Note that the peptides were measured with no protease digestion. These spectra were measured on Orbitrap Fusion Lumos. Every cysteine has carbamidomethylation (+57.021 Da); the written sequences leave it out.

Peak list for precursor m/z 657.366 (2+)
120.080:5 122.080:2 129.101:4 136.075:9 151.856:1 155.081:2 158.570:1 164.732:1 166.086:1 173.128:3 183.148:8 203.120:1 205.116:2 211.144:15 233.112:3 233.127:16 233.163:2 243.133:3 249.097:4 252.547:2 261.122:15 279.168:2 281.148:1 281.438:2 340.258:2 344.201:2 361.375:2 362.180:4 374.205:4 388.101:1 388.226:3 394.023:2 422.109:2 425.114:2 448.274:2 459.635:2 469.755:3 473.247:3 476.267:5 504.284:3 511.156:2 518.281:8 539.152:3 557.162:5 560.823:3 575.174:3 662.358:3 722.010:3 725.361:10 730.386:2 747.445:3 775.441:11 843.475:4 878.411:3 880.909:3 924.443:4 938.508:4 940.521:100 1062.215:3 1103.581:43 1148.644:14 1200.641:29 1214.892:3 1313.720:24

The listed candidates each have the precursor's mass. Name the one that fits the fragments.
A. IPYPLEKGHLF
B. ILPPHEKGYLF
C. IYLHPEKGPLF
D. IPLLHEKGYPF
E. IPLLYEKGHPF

IPYPLEKGHLF, candidate A.

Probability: 99%
Ions assigned:
120.080,imm(F)
136.075,imm(Y)
166.086,y1
183.148,a2
211.144,b2
233.127,internal-PY-CO
243.133,internal-LE
261.122,internal-PY
279.168,y2
374.205,b3
473.247,y4
518.281,b9(2+)
662.358,internal-PLEKGH
730.386,y6
843.475,y7
940.521,y8
1103.581,y9
1148.644,b10
1200.641,y10
1313.720,p